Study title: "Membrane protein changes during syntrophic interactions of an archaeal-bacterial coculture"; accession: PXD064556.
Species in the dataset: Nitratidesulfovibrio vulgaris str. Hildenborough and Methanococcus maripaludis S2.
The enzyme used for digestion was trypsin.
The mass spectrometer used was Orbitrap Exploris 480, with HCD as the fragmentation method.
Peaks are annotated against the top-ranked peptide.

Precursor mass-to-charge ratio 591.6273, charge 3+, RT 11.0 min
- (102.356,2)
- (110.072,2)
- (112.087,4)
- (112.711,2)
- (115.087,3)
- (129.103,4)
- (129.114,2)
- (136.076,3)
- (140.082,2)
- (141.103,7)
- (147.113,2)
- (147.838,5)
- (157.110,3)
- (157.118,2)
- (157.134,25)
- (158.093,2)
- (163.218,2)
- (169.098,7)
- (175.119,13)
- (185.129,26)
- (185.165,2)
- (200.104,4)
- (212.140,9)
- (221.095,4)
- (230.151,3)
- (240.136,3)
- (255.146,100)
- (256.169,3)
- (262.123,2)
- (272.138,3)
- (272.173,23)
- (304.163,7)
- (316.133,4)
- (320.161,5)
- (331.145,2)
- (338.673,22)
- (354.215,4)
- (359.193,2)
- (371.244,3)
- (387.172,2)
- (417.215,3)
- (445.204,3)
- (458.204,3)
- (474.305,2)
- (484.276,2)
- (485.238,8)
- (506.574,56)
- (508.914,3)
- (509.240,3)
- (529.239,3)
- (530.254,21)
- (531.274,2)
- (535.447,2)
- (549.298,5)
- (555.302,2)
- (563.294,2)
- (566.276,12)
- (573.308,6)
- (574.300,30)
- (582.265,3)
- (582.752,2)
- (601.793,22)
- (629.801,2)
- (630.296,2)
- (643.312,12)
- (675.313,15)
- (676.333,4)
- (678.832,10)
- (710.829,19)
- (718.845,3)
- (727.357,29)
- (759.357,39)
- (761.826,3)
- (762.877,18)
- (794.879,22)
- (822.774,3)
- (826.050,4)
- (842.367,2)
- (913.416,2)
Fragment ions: 112.09 is imm R-NH3, 129.11 is imm R, 157.11 is y1-H2O, 157.13 is a2, 158.09 is y1-NH3, 175.12 is y1, 185.13 is b2, 240.14 is internal-APA, 256.17 is b3, 304.16 is y2, 316.13 is internal-PAM(+15.99), 338.67 is y5 2+, 387.17 is internal-APAM(+15.99), 506.57 is y14 3+, 530.25 is y15 3+, 566.28 is y10 2+, 601.79 is y11 2+, 643.31 is y12-CH4SO 2+, 675.31 is y12 2+, 676.33 is y5, 678.83 is y13-CH4SO 2+, 710.83 is y13 2+, 727.36 is y14-CH4SO 2+, 759.36 is y14 2+, 762.88 is y15-CH4SO 2+, 794.88 is y15 2+
Peptide matches: {"AIAPAM(+15.99)AAATPDSREER": "99%"}
Chemical formula: C72H121N23O27S; Precursor mass error: +4.4 ppm; Intensity explained: 56%; Cleavages seen: 9 of 16; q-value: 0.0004; From protein: DUF4412 domain-containing protein (Dvul_2378, A0A0H3AAN7); Residues: 105-121; Observed mass: 1771.860 Da